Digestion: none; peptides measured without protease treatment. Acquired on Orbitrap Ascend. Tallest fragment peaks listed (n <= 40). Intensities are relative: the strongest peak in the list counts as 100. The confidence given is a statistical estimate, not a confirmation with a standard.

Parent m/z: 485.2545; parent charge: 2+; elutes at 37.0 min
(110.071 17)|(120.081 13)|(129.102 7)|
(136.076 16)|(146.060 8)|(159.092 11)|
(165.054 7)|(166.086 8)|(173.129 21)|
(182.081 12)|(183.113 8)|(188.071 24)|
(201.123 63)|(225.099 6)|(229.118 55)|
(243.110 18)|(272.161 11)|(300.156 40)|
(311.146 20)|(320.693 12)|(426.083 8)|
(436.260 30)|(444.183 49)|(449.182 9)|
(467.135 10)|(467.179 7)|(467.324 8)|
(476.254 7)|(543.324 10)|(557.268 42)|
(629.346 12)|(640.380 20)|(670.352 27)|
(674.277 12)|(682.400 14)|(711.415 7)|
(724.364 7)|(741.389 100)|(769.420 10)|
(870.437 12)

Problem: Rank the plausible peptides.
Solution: {"VEALISNSH": "99%"}

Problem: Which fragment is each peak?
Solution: {"imm H": 110.07, "a_2": 201.12, "y_2-H2O": 225.10, "b_2": 229.12, "y_2": 243.11, "a_3": 272.16, "b_3": 300.16, "y_4": 444.18, "y_5": 557.27, "y_6": 670.35, "y_7-NH3": 724.36, "y_7": 741.39, "y_8": 870.44}

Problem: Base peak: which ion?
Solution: Assignment for m/z 741.389: y_7, i.e. the last 7 residues (ALISNSH), charge 1+.

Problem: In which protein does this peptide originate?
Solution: Transcription factor Maf (MAF, O75444), residues 114 to 122.

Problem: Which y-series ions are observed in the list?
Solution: y2, y4, y5, y6, y7 and y8.

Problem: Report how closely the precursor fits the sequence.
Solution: Theory gives m/z 485.2536; the error is then +1.8 ppm.